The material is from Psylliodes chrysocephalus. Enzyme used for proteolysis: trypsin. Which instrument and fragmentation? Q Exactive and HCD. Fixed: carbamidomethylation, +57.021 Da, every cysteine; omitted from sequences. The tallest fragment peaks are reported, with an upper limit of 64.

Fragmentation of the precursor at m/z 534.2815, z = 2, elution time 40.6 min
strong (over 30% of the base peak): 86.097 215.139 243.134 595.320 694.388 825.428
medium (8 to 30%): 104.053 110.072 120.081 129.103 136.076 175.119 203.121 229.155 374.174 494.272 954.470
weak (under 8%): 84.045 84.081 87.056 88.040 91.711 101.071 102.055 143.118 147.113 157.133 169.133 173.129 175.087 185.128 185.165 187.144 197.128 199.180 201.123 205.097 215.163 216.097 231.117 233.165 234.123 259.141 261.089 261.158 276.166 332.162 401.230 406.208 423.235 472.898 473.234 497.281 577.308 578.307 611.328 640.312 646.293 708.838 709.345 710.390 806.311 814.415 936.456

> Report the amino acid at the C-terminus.
Arginine (R)

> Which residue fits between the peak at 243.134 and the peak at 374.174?
Delta = 131.040; match: methionine (M) (residue mass 131.040).

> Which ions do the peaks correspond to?
y1+ 175.119 | y2+ 276.166 | y3+ 423.235 | y4+ 494.272 | y5+ 595.320 | y6+ 694.388 | y7+ 825.428 | y8+ 954.470 | b2+ 243.134 | b3+ 374.174 | y2-NH3+ 259.141 | y3-NH3+ 406.208 | y5-H2O+ 577.308 | y8-H2O+ 936.456 | a2+ 215.139 | int. VT-CO 173.129 | int. VT 201.123 | int. MV-CO 203.121 | int. MV 231.117 | int. EM 261.089 | int. MVT 332.162 | immonium E-H2O 84.045 | immonium L/I 86.097 | immonium E 102.055 | immonium M 104.053 | immonium F 120.081

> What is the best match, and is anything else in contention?
IEMVTAFTR [very high, 99%]

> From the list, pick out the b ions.
b2 and b3.

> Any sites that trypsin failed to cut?
None were missed.

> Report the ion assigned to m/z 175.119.
The ion at m/z 175.119 is y1+, corresponding to the last residue (R), charge 1+.

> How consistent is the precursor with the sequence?
Theory gives m/z 534.2813; the error is then +0.3 ppm.